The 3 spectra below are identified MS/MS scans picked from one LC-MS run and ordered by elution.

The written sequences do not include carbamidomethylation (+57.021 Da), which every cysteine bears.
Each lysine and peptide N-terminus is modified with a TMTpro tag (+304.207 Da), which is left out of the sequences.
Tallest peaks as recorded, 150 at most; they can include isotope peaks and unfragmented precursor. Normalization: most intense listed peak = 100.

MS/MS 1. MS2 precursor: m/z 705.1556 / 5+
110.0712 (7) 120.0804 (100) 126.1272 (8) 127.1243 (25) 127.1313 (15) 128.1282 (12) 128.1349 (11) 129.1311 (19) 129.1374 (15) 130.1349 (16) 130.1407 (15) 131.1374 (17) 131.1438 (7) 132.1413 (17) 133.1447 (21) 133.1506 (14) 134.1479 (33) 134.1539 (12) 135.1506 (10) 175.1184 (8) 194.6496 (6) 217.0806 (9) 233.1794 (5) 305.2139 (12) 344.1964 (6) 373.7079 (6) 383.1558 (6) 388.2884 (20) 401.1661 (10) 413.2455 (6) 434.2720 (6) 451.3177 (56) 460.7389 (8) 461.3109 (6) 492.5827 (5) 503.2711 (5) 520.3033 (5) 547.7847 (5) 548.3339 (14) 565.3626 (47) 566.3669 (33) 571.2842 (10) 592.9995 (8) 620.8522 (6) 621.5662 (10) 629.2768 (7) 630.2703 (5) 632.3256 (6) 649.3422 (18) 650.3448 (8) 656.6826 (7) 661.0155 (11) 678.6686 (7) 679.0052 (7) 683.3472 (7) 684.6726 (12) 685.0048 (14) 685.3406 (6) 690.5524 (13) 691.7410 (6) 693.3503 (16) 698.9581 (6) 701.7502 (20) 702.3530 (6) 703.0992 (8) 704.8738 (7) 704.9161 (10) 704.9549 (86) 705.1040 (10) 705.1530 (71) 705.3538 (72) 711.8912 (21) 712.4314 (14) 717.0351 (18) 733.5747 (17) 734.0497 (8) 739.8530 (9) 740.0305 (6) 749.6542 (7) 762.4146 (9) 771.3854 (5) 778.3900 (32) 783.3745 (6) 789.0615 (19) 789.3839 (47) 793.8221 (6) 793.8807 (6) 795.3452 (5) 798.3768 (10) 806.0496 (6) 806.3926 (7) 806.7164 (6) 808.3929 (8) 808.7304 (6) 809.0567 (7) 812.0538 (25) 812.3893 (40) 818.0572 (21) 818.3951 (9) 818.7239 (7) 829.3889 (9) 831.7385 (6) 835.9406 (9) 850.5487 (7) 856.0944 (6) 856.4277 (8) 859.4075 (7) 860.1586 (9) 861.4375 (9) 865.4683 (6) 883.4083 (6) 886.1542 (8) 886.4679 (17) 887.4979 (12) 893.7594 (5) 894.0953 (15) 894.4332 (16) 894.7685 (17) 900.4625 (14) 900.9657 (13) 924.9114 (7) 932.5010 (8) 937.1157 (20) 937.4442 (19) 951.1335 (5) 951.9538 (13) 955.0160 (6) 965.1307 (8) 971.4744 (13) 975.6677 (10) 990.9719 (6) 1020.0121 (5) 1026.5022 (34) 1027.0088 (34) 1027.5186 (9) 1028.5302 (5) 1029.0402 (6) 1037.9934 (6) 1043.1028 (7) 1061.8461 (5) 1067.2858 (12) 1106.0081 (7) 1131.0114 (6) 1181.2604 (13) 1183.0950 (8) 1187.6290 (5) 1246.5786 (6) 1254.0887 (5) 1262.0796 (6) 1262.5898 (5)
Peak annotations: 451.32 (y1 +K); 565.36 (y2 +N); 712.43 (y3 +F); 520.30 (b2 +SQ); 649.34 (b3 +E); 778.39 (b4 +E); 711.89 (b7(2+) +PKD); 762.41 (b8(2+) +T); 835.94 (b9(2+) +F); 900.46 (b10(2+) +E); 1026.50 (b12(2+) +HD); 684.67 (b12(3+)); 717.04 (b13(3+) +P); 1183.10 (b15(2+) +SE); 789.06 (b15(3+)); 818.06 (b16(3+) +S); 894.10 (b18(3+) +ID); 937.12 (b19(3+) +E); 548.33 (y2-NH3); 990.97 (y14-NH3(2+)); 503.27 (b2-NH3); 632.33 (b3-NH3); 704.95 (parent(5+)); 217.08 (DT internal); 401.17 (PSES internal); 629.28 (PSESID internal); 110.07 (imm H); 120.08 (imm F); 305.21 (intact tag); 126.13 (tag reporter); 127.12 (tag reporter); 127.13 (tag reporter); 128.13 (tag reporter); 128.13 (tag reporter); 129.13 (tag reporter); 129.14 (tag reporter); 130.13 (tag reporter); 130.14 (tag reporter); 131.14 (tag reporter); 131.14 (tag reporter); 132.14 (tag reporter); 133.14 (tag reporter); 133.15 (tag reporter); 134.15 (tag reporter); 134.15 (tag reporter); 135.15 (tag reporter); 566.37 (y2+i); 650.34 (b3+i); 685.00 (b12(3+)+i); 685.34 (b12(3+)+2i); 705.15 (parent(5+)+i); 705.35 (parent(5+)+2i); 818.40 (b16(3+)+i); 818.72 (b16(3+)+2i); 894.43 (b18(3+)+i); 894.77 (b18(3+)+2i); 900.97 (b10(2+)+i); 937.44 (b19(3+)+i); 1027.01 (b12(2+)+i); 1027.52 (b12(2+)+2i)
Candidate: SQEEPKDTFEHDPSESIDEFNK at M+1
Confidence: 99%
Matched intensity: 61%; Precursor neutral mass: 3520.742 Da (M+1 peak)

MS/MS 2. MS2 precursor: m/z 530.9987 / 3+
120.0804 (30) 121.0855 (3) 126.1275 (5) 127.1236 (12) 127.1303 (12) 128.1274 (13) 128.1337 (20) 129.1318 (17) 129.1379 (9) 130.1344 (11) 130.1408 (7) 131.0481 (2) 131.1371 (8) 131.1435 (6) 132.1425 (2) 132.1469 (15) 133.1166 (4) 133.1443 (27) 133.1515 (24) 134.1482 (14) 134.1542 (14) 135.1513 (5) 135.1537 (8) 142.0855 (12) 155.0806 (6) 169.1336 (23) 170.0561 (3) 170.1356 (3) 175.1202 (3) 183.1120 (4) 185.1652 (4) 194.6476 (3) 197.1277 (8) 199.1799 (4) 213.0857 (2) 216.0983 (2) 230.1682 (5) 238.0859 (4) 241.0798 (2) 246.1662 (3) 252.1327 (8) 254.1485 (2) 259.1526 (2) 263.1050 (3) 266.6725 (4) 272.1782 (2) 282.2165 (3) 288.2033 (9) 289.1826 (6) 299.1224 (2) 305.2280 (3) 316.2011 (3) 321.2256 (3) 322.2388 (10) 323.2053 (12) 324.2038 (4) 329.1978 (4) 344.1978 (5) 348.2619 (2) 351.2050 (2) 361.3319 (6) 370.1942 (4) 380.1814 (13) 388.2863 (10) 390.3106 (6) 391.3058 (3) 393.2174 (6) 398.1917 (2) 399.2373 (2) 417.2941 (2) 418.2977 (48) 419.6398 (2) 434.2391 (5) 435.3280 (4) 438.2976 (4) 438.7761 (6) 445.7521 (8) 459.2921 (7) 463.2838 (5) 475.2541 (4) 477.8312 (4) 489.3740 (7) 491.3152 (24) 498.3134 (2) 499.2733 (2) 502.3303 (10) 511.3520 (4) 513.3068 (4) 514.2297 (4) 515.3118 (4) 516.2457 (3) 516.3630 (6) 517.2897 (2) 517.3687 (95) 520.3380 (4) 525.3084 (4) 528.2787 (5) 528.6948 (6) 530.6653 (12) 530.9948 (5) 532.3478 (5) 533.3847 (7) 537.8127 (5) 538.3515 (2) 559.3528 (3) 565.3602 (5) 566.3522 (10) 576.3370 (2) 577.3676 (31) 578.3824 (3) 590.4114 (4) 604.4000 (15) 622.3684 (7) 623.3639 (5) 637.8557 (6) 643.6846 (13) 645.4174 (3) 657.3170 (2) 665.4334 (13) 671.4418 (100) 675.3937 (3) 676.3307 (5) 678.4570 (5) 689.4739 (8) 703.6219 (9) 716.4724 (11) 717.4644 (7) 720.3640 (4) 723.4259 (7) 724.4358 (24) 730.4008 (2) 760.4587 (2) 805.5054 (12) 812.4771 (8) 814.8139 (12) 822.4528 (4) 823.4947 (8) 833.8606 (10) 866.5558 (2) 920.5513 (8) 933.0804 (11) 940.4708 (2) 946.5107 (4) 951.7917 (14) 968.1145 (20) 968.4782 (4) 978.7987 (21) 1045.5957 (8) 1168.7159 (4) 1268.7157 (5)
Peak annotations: 520.34 (y2 +S[Dehydrated]K); 577.37 (y3 +G); 289.18 (y3(2+)); 724.44 (y4 +F); 823.49 (y5 +V); 920.55 (y6 +P); 537.81 (y8(2+) +PG); 418.30 (b1 +L); 517.37 (b2 +V); 671.44 (b4 +PG); 502.33 (y2-H2O); 559.35 (y3-H2O); 390.31 (a1); 489.37 (a2); 252.13 (PGP internal); 254.15 (VPG internal); 344.20 (PVF internal); 351.21 (VPGP internal); 120.08 (imm F); 126.13 (tag reporter); 127.12 (tag reporter); 127.13 (tag reporter); 128.13 (tag reporter); 128.13 (tag reporter); 129.13 (tag reporter); 129.14 (tag reporter); 130.13 (tag reporter); 130.14 (tag reporter); 131.14 (tag reporter); 131.14 (tag reporter); 132.14 (tag reporter); 132.15 (tag reporter); 133.14 (tag reporter); 133.15 (tag reporter); 134.15 (tag reporter); 134.15 (tag reporter); 135.15 (tag reporter); 135.15 (tag reporter); 121.09 (imm F+i)
Candidate: LVPGPVFGS[Dehydrated]K
Confidence: 90%
Mass error: -3.0 ppm; Matched intensity: 49%; Precursor neutral mass: 1589.974 Da

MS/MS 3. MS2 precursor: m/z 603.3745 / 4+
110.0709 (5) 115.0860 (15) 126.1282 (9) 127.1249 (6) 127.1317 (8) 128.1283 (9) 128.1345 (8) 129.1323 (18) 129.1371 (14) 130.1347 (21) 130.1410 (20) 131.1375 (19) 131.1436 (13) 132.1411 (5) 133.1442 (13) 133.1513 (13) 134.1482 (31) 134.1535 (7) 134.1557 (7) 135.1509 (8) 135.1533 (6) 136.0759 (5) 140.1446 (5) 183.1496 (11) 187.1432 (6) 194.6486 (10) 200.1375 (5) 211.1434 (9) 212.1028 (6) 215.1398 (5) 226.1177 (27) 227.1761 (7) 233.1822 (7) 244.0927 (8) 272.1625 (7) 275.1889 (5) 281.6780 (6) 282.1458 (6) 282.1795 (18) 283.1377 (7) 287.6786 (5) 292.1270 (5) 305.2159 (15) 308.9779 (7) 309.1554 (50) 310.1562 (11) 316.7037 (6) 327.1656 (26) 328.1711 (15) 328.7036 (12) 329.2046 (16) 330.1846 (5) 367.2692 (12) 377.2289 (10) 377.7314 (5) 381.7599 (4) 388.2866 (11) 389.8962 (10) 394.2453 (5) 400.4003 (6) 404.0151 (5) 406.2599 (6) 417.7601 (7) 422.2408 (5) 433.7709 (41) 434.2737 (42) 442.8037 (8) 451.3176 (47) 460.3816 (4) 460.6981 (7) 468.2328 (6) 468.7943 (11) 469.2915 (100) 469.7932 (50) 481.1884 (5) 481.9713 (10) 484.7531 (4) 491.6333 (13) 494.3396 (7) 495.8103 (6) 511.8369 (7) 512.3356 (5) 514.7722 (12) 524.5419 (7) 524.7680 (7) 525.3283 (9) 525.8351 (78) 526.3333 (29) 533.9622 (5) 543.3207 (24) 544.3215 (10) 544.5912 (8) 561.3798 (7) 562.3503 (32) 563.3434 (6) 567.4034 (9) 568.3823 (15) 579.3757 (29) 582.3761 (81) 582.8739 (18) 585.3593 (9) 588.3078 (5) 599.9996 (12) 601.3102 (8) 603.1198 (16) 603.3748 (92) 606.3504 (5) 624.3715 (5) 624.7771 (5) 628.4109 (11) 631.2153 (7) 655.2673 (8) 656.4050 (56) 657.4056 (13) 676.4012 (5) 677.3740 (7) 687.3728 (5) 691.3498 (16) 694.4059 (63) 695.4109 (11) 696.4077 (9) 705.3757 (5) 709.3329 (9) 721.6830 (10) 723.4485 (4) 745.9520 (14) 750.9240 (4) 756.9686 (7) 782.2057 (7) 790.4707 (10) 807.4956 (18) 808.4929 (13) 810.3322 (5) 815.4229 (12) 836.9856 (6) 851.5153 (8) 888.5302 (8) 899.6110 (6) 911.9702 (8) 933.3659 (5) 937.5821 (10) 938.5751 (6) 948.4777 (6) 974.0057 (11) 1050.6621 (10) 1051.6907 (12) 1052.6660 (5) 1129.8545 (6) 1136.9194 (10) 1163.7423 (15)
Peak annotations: 451.32 (y1 +K); 579.38 (y2 +Q); 694.41 (y3 +D); 807.50 (y4 +L); 406.26 (b1 +T); 543.32 (b2 +H); 272.16 (b2(2+)); 656.41 (b3 +L); 328.70 (b3(2+)); 377.23 (b4(2+) +P); 433.77 (b5(2+) +L); 937.58 (b6 +A); 469.29 (b6(2+)); 1050.66 (b7 +L); 525.84 (b7(2+)); 1163.74 (b8 +L); 582.38 (b8(2+)); 562.35 (y2-NH3); 281.68 (y2-NH3(2+)); 676.40 (y3-H2O); 677.37 (y3-NH3); 790.47 (y4-NH3); 628.41 (a3); 603.12 (parent(4+)); 183.15 (LP-CO internal); 187.14 (TL-CO internal); 211.14 (LP internal); 215.14 (TL internal); 226.12 (PQ internal); 227.18 (LL internal); 244.09 (DQ internal); 282.18 (PLA internal); 309.16 (PQT-H2O internal); 327.17 (PQT internal); 110.07 (imm H); 305.22 (intact tag); 126.13 (tag reporter); 127.12 (tag reporter); 127.13 (tag reporter); 128.13 (tag reporter); 128.13 (tag reporter); 129.13 (tag reporter); 129.14 (tag reporter); 130.13 (tag reporter); 130.14 (tag reporter); 131.14 (tag reporter); 131.14 (tag reporter); 132.14 (tag reporter); 133.14 (tag reporter); 133.15 (tag reporter); 134.15 (tag reporter); 134.15 (tag reporter); 134.16 (tag reporter); 135.15 (tag reporter); 135.15 (tag reporter); 310.16 (PQT-H2O internal+i); 329.20 (b3(2+)+i); 377.73 (b4(2+)+i); 434.27 (b5(2+)+i); 469.79 (b6(2+)+i); 526.33 (b7(2+)+i); 544.32 (b2+i); 582.87 (b8(2+)+i); 603.37 (parent(4+)+i); 657.41 (b3+i); 695.41 (y3+i); 808.49 (y4+i)
Candidate: THLPLALLPQTLLDQK at M+1
Confidence: 98%
Matched intensity: 70%; Precursor neutral mass: 2409.469 Da (M+1 peak)

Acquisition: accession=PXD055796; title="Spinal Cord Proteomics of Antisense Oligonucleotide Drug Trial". The sample material stems from Homo sapiens. The sample: run type: fraction series; material: spinal cord tissue; extract: high-pH reversed-phase peptide fraction; fraction: 43. Digestion: trypsin. For these measurements the instrument was Orbitrap Astral and fragmentation was done by HCD.